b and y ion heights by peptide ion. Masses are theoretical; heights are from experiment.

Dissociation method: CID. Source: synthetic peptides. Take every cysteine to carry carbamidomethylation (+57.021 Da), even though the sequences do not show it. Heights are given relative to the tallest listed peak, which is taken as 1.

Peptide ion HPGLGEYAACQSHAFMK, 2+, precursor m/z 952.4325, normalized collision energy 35
425.222	0.03 <y3>
496.259	0.02 <y4>
591.289	0.01 <b6>
633.318	0.02 <y5>
720.350	0.02 <y6>
740.325	0.02 <b14 2+>
750.324	0.02 <y13 2+>
754.352	0.01 <b7>
806.866	0.02 <y14 2+>
813.860	0.08 <b15 2+>
825.389	0.02 <b8>
835.377	0.46 <y15 2+>
848.408	0.01 <y7>
879.380	0.16 <b16 2+>
883.903	1.00 <y16 2+>
896.426	0.02 <b9>
1008.439	0.04 <y8>
1079.476	0.04 <y9>
1150.513	0.04 <y10>
1271.547	0.02 <b12>
1313.577	0.04 <y11>
1408.606	0.01 <b13>
1479.643	0.02 <b14>
1499.641	0.02 <y13>
1612.725	0.04 <y14>
1669.746	0.29 <y15>

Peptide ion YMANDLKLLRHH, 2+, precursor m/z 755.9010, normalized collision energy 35
293.136	0.03 <y2>
295.111	0.10 <b2>
366.148	0.06 <b3>
449.237	0.36 <y3>
458.796	0.18 <y7 2+>
480.191	0.06 <b4>
516.309	0.03 <y8 2+>
531.786	0.13 <b9 2+>
562.321	0.55 <y4>
573.331	0.34 <y9 2+>
595.218	0.61 <b5>
608.849	1.00 <y10 2+>
609.837	0.07 <b10 2+>
674.369	0.19 <y11 2+>
675.405	0.70 <y5>
678.366	0.63 <b11 2+>
708.302	0.39 <b6>
803.500	0.54 <y6>
836.397	0.03 <b7>
916.584	0.96 <y7>
949.481	0.30 <b8>
1031.611	0.18 <y8>
1062.565	0.43 <b9>
1145.654	0.15 <y9>
1216.691	0.19 <y10>
1218.666	0.43 <b10>
1355.725	0.90 <b11>

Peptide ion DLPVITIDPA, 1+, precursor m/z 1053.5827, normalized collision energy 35
425.239	0.11 <b4>
516.266	0.04 <y5>
538.324	0.25 <b5>
629.350	0.16 <y6>
639.371	0.49 <b6>
752.455	0.47 <b7>
825.472	0.18 <y8>
867.482	1.00 <b8>
964.535	0.05 <b9>

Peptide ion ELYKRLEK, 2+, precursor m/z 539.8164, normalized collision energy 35
243.134	0.05 <b2>
418.753	0.25 <y6 2+>
466.764	0.80 <b7 2+>
475.295	1.00 <y7 2+>
545.341	0.10 <y4>
673.436	0.15 <y5>
690.393	0.05 <b5>
836.499	0.15 <y6>
932.520	0.25 <b7>

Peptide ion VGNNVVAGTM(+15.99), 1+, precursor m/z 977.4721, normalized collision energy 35
324.122	0.06 <y3>
385.183	0.12 <b4>
395.159	0.12 <y4>
484.251	0.29 <b5>
494.228	0.51 <y5>
583.320	0.94 <b6>
593.296	0.10 <y6>
654.357	1.00 <b7>
707.339	0.41 <y7>
711.378	0.28 <b8>
812.426	0.62 <b9>
821.382	0.03 <y8>
878.404	0.04 <y9>

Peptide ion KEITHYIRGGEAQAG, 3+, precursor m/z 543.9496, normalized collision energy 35
305.171	0.01 <b5 2+>
386.703	0.01 <b6 2+>
443.245	0.02 <b7 2+>
511.257	0.01 <y10 2+>
521.296	0.02 <b8 2+>
609.336	0.01 <b5>
642.838	0.03 <b11 2+>
678.357	0.11 <b12 2+>
686.852	0.04 <y13 2+>
742.386	1.00 <b13 2+>
751.373	0.04 <y14 2+>
777.905	0.01 <b14 2+>

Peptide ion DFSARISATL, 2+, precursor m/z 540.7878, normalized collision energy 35
233.150	0.39 <y2>
263.103	0.24 <b2>
304.187	0.29 <y3>
350.135	0.07 <b3>
391.219	0.12 <y4>
409.740	0.30 <y8 2+>
421.172	0.02 <b4>
424.717	0.05 <b8 2+>
475.241	1.00 <b9 2+>
483.274	0.04 <y9 2+>
504.303	0.18 <y5>
577.273	0.17 <b5>
660.404	0.13 <y6>
690.357	0.32 <b6>
731.441	0.15 <y7>
777.389	0.80 <b7>
818.473	0.74 <y8>
848.426	0.76 <b8>
949.474	0.41 <b9>

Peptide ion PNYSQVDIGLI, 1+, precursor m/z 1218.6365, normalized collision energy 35
375.166	0.05 <b3>
462.198	0.04 <b4>
590.257	0.12 <b5>
689.325	0.23 <b6>
757.445	0.05 <y7>
804.352	0.35 <b7>
844.477	0.04 <y8>
917.436	1.00 <b8>
974.458	0.07 <b9>
1087.542	0.35 <b10>